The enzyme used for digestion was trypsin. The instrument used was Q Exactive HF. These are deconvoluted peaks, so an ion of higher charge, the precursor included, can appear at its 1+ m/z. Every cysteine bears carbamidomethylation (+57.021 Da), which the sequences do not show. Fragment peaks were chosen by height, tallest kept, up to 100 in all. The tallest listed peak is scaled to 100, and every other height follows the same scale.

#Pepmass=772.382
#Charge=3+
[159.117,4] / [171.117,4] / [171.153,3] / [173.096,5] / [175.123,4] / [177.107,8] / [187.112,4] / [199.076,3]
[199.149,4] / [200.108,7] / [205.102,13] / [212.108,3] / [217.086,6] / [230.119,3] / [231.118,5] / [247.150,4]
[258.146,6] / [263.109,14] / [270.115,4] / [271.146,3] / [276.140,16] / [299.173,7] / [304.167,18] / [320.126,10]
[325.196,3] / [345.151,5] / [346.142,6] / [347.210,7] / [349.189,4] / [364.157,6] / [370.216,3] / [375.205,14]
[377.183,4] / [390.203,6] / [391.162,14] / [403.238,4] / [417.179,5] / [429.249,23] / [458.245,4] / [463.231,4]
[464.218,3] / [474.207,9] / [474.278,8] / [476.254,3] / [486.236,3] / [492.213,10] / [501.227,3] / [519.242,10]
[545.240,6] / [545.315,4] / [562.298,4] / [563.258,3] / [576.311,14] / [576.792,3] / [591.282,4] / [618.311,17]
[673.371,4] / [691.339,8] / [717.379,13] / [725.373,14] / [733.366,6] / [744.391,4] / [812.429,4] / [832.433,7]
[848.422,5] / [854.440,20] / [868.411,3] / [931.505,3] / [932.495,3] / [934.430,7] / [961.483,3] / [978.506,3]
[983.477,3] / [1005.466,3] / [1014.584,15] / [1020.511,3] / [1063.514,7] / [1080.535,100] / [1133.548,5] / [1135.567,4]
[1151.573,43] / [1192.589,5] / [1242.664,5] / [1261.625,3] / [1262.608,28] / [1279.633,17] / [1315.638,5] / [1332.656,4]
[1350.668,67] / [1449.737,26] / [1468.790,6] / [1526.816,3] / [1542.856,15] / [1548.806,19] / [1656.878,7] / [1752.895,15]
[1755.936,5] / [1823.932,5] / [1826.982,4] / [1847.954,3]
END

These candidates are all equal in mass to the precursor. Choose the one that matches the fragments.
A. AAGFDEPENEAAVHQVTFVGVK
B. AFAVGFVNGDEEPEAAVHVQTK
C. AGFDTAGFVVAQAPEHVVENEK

C, peptide AGFDTAGFVVAQAPEHVVENEK.

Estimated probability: 99%
Ions assigned: 258.146 [y2-H2O]; 299.173 [VAQ internal]; 304.167 [GFV internal]; 320.126 [GFD internal]; 375.205 [AGFV internal]; 377.183 [TAGF internal]; 390.203 [y3]; 391.162 [b4]; 403.238 [GFVV internal]; 463.231 [PEHV internal]; 464.218 [a5]; 492.213 [b5]; 501.227 [y4-H2O]; 519.242 [y4]; 545.240 [b6-H2O]; 562.298 [PEHVV internal]; 618.311 [y5]; 691.339 [PEHVVE internal]; 717.379 [y6]; 725.373 [y13++]; 854.440 [y7]; 983.477 [y8]; 1063.514 [y9-NH3]; 1080.535 [y9]; 1151.573 [y10]; 1261.625 [y11-H2O]; 1262.608 [y11-NH3]; 1279.633 [y11]; 1315.638 [b14-NH3]; 1332.656 [b14]; 1350.668 [y12]; 1449.737 [y13]; 1548.806 [y14]; 1752.895 [y16]; 1823.932 [y17]